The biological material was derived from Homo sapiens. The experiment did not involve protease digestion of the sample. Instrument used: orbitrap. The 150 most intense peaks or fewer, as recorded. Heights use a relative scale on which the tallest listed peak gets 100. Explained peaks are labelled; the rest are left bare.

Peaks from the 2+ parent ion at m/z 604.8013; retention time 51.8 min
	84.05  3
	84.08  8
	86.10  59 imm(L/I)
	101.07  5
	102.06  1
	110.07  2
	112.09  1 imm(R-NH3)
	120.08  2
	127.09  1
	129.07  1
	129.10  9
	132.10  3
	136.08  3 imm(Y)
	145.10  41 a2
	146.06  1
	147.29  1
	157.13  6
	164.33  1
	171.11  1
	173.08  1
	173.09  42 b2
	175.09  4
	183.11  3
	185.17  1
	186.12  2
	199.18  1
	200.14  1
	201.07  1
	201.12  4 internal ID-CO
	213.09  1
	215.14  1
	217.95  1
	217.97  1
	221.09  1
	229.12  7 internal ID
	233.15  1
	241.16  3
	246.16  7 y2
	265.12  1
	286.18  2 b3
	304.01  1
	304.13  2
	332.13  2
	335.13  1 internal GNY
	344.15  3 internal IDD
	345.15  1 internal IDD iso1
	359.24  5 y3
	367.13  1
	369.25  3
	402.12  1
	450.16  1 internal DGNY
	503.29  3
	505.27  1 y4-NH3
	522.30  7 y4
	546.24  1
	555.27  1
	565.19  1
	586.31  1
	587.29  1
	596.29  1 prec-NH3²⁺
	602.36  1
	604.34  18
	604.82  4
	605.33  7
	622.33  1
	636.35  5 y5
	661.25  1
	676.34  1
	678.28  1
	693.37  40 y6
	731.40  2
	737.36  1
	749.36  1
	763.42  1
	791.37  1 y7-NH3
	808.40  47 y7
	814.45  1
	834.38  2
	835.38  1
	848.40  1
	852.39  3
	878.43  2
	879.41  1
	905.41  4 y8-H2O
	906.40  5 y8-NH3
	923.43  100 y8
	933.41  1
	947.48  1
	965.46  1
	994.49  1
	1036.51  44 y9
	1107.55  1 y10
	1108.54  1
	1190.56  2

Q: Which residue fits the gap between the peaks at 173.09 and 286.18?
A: They sit 113.09 apart, and that matches leucine or isoleucine (L/I) (residue mass 113.08).

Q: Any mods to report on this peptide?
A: No, nothing to report.

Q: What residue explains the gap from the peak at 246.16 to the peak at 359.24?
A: The distance between the peaks is 113.08, which fits the residue mass of leucine or isoleucine (L/I), 113.08.

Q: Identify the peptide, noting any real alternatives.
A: TAIDDGNYIRA 0.99

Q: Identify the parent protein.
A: Intraflagellar transport protein 172 homolog (IFT172, Q9UG01), residues 601 to 611.